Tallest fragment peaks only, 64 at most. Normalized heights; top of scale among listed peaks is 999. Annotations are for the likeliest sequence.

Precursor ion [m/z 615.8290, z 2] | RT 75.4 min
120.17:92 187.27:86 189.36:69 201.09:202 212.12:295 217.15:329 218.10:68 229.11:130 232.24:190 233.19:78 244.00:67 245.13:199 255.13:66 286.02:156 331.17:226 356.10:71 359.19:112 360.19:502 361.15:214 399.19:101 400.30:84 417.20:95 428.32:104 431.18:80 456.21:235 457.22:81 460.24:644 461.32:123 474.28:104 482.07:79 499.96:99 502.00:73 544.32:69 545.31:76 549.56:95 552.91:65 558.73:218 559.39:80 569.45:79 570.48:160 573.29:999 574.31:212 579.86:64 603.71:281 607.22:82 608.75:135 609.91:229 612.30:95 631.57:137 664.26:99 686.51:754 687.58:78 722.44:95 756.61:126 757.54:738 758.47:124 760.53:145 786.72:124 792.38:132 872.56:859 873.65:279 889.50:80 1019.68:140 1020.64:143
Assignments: 232.24 y2, 460.24 y4, 573.29 y5, 686.51 y6, 757.54 y7, 872.56 y8, 1019.68 y9, 212.12 b3, 359.19 b4, 474.28 b5, 545.31 b6, 456.21 b5-H2O, 331.17 a4, 607.22 p-H2O(2+), 120.17 imm(F), 457.22 b5-H2O iso1, 461.32 y4 iso1, 574.31 y5 iso1, 687.58 y6 iso1, 758.47 y7 iso1, 873.65 y8 iso1
Likeliest peptide: GGPFDAILVEGR, 99%
Formula: C55H87N15O17 | Theoretical neutral mass: 1229.6404 Da | Mass error: +2.4 ppm | Bonds covered: 7 of 11 | Neutral mass: 1229.643 Da

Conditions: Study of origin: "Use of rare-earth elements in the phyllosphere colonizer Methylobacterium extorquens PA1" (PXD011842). Sample: Methylorubrum extorquens PA1. Sample details: strain: PA1; material: bacterial cells; setting: in planta (Arabidopsis thaliana phyllosphere). The enzyme used for digestion was trypsin. Fragmentation was carried out by HCD, with Orbitrap Fusion as the instrument. Fragment tolerance: 0.5 m/z.